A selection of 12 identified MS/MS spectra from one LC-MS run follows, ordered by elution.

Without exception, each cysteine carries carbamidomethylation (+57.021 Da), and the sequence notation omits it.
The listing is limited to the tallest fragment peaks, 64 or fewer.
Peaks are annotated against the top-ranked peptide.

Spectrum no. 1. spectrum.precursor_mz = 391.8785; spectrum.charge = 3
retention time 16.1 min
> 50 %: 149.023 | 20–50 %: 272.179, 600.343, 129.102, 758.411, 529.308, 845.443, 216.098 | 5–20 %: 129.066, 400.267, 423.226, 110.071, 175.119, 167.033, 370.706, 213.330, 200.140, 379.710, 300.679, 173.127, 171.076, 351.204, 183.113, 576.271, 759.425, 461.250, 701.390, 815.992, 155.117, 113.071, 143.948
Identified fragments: 175.119 y1 +R, 400.267 y3 +KP, 529.308 y4 +E, 600.343 y5 +A, 300.679 y5^2+, 701.390 y6 +T, 351.204 y6^2+, 758.411 y7 +G, 379.710 y7^2+, 845.443 y8 +S, 423.226 y8^2+, 216.098 b2 +TN, 370.706 y7-18^2+
Possible identities:
1. TNLSGTAEKPR - 99%
Precursor mass error: -1.1 ppm
Bonds covered: 8 of 10
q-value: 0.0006
Order not fixed by the main ion series: T1-N2, K9-P10

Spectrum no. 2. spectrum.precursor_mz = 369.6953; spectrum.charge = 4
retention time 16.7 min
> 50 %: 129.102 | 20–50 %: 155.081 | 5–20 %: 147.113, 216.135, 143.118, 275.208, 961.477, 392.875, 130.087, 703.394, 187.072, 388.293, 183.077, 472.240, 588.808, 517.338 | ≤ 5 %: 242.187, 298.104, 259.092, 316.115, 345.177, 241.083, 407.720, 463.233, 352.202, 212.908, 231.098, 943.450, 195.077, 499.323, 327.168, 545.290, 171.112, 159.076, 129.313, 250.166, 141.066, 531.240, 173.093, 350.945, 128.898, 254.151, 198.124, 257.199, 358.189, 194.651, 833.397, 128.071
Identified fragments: 147.113 y1 +K, 275.208 y2 +K, 388.293 y3 +L, 194.651 y3^2+, 517.338 y4 +E, 703.394 y6 +GE, 352.202 y6^2+, 961.477 y8 +EE, 545.290 y9^2+ +K, 588.808 y10^2+ +S, 392.875 y10^3+, 129.102 y1-18, 130.087 y1-17, 257.199 y2-18, 499.323 y4-18, 250.166 y4-18^2+, 407.720 y7-18^2+, 472.240 y8-18^2+, 183.077 b2-18, 173.093 a2, 298.104 internal-EEG-18, 316.115 internal-EEG, 327.168 internal-SKE-18, 345.177 internal-SKE
Possible identities:
1. EAVSKEEGEELKK - 99%
Precursor mass error: +0.4 ppm
Bonds covered: 8 of 12
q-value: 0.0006
Order not fixed by the main ion series: E1-V3, G8-E9

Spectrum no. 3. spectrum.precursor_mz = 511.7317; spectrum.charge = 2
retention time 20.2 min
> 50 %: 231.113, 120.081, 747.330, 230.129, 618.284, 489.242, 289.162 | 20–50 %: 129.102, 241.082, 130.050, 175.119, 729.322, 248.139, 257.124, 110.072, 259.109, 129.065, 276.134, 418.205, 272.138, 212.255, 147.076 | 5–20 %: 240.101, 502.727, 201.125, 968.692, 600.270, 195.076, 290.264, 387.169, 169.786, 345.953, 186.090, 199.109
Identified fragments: 175.119 y1 +R, 289.162 y2 +N, 418.205 y3 +E, 489.242 y4 +A, 618.284 y5 +E, 747.330 y6 +E, 276.134 b2 +QF, 272.138 y2-17, 600.270 y5-18, 729.322 y6-18, 259.109 b2-17, 387.169 b3-18, 248.139 a2, 502.727 parent-18^2+, 120.081 immonium F
Possible identities:
1. QFEEAENR - 99%
Precursor mass error: +2.3 ppm
Bonds covered: 6 of 7
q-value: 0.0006
Order not fixed by the main ion series: Q1-F2

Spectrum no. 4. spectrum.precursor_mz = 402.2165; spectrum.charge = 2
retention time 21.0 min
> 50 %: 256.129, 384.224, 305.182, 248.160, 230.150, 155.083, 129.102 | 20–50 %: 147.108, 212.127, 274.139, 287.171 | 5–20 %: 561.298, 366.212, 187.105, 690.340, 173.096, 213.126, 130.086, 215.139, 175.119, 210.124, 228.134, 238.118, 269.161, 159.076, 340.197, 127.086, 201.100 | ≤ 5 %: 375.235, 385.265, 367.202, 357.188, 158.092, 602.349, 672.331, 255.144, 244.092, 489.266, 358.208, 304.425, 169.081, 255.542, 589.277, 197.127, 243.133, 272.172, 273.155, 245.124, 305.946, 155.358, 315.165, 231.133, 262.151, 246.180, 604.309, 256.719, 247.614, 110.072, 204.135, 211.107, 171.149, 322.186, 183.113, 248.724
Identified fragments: 175.119 y1 +R, 262.151 y2 +S, 375.235 y3 +I, 561.298 y5 +GE, 690.340 y6 +E, 243.133 b2 +IE, 158.092 y1-17, 245.124 y2-17, 358.208 y3-17, 672.331 y6-18, 215.139 a2
Possible identities:
1. IEGEISR - 90%
Precursor mass error: -0.0 ppm
Bonds covered: 5 of 6
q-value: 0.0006
Order not fixed by the main ion series: G3-E4

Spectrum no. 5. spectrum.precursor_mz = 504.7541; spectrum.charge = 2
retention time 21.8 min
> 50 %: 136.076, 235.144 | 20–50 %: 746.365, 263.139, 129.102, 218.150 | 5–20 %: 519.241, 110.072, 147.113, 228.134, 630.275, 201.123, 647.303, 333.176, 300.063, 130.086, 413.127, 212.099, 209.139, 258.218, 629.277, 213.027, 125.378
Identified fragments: 147.113 y1 +K, 218.150 y2 +A, 333.176 y3 +D, 519.241 y5 +GE, 647.303 y6 +Q, 746.365 y7 +V, 263.139 b2 +YV, 129.102 y1-18, 130.086 y1-17, 201.123 y2-17, 630.275 y6-17, 235.144 a2, 228.134 internal-VQ, 136.076 immonium Y
Possible identities:
1. YVVQGEDAK - 99%
Precursor mass error: +1.3 ppm
Bonds covered: 6 of 8
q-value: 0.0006
Order not fixed by the main ion series: Y1-V2, G5-E6

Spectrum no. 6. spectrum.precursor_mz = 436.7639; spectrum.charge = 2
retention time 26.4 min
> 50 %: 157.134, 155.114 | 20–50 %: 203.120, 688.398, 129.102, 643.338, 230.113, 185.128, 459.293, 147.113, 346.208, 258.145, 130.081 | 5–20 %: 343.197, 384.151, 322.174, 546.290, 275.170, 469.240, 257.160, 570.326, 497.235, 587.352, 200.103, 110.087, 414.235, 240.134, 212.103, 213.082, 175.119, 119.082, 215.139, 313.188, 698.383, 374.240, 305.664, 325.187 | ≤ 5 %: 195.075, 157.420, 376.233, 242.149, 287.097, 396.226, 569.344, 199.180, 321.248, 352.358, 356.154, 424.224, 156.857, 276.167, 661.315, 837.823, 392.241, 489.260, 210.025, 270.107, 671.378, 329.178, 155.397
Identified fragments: 147.113 y1 +K, 275.170 y2 +Q, 346.208 y3 +A, 459.293 y4 +L, 587.352 y5 +Q, 688.398 y6 +T, 185.128 b2 +AL, 414.235 b4 +TQ, 129.102 y1-18, 257.160 y2-18, 258.145 y2-17, 329.178 y3-17, 570.326 y5-17, 671.378 y6-17, 392.241 y7-18^2+, 396.226 b4-18, 157.134 a2, 200.103 internal-AQ, 212.103 internal-TQ-18, 215.139 internal-LT, 230.113 internal-TQ, 242.149 internal-QL, 313.188 internal-QLA, 325.187 internal-LTQ-18, 343.197 internal-LTQ
Possible identities:
1. ALTQLAQK - 99%
Precursor mass error: +0.6 ppm
Bonds covered: 6 of 7
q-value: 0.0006
Order not fixed by the main ion series: A1-L2

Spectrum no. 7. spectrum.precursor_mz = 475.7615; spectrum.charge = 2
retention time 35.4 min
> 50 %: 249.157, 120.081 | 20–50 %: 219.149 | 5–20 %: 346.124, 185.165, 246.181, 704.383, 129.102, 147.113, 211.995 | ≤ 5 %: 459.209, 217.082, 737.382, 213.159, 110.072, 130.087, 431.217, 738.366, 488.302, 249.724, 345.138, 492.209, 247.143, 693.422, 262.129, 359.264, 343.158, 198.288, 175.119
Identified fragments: 147.113 y1 +K, 246.181 y2 +V, 359.264 y3 +I, 488.302 y4 +E, 704.383 y6 +SE, 247.143 b2 +FV, 129.102 y1-18, 130.087 y1-17, 219.149 a2, 346.124 internal-SEE, 459.209 internal-SEEI, 120.081 immonium F
Possible identities:
1. FVSEEIVK - 99%
Precursor mass error: -3.8 ppm
Bonds covered: 5 of 7
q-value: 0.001
Order not fixed by the main ion series: F1-V2, S3-E4

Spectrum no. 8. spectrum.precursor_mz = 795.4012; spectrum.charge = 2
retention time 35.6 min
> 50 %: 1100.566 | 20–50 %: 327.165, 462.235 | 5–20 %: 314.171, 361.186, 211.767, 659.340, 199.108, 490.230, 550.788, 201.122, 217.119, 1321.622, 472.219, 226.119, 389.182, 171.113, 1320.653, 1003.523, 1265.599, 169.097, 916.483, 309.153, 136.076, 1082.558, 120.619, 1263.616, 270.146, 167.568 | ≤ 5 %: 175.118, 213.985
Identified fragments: 175.118 y1 +R, 659.340 y7, 916.483 y10 +GSL, 1003.523 y11 +S, 1100.566 y12 +P, 550.788 y12^2+, 1263.616 y13 +Y, 1320.653 y14 +G, 199.108 b2 +TP, 270.146 b3 +A, 327.165 b4 +G, 490.230 b5 +Y, 1082.558 y12-18, 309.153 b4-18, 472.219 b5-18, 171.113 a2, 462.235 a5, 169.097 internal-PA, 201.122 internal-SL, 226.119 internal-PAG, 389.182 internal-PAGY, 136.076 immonium Y
Possible identities:
1. TPAGYPSGSLGPTTAGR - 99%
Precursor mass error: +2.1 ppm
Bonds covered: 8 of 16
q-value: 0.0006
Order not fixed by the main ion series: T1-P2, G8-L10, G11-G16

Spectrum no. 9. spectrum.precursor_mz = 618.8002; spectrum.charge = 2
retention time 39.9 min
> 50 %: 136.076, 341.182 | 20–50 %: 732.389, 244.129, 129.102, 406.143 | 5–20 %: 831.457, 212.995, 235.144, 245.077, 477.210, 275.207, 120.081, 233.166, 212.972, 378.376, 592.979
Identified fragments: 275.207 y2 +KK, 732.389 y6, 831.457 y7 +V, 406.143 b3 +[Gln->pyro-Glu]-QMY, 129.102 y1-18, 244.129 internal-DK, 136.076 immonium Y
Possible identities:
1. [Gln->pyro-Glu]-QMYVIDNDKK - 90%
Precursor mass error: +0.2 ppm
Bonds covered: 3 of 9
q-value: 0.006
Order not fixed by the main ion series: Q1-Y3, I5-D8

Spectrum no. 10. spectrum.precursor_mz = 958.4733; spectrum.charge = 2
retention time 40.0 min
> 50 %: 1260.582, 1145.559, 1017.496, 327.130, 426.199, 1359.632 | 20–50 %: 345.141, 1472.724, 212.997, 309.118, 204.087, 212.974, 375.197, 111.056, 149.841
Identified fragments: 375.197 y3 +AER, 1017.496 y9, 1145.559 y11 +GA, 1260.582 y12 +D, 1359.632 y13 +V, 1472.724 y14 +I, 345.141 b3 +ENT, 327.130 b3-18, 426.199 b4-18
Possible identities:
1. ENTVIVDGAGNTEQIAER - 90%
Precursor mass error: +2.0 ppm
Bonds covered: 7 of 17
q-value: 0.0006
Order not fixed by the main ion series: E1-T3, G8-A9, G10-I15, A16-R18

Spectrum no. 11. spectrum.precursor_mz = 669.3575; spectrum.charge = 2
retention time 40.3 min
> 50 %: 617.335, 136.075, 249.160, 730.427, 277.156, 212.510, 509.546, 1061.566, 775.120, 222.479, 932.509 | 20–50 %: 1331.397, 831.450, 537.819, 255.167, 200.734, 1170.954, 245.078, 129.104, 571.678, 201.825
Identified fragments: 617.335 y6, 730.427 y7 +I, 932.509 y9 +TT, 1061.566 y10 +E, 277.156 b2 +IY, 249.160 a2, 136.075 immonium Y
Possible identities:
1. IYETTIINTGGR - 90%
Precursor mass error: +1.3 ppm
Bonds covered: 4 of 11
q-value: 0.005
Order not fixed by the main ion series: I1-Y2, I7-R12

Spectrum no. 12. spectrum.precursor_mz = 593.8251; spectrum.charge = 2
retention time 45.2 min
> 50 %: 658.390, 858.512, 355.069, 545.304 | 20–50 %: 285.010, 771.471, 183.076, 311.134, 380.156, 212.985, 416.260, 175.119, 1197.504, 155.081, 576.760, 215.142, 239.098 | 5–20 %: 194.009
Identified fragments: 175.119 y1 +R, 416.260 y3 +QI, 545.304 y4 +E, 658.390 y5 +L, 771.471 y6 +L, 858.512 y7 +S, 183.076 b2-18, 311.134 b3-18
Possible identities:
1. EAQSLLEQIR - 99%
Precursor mass error: +0.2 ppm
Bonds covered: 6 of 9
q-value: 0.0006
Order not fixed by the main ion series: E1-Q3, Q8-I9

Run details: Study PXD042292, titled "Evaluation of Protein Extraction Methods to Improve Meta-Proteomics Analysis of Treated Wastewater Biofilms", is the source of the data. The peptides come from proteins digested with trypsin. For these measurements the instrument was Q Exactive HF.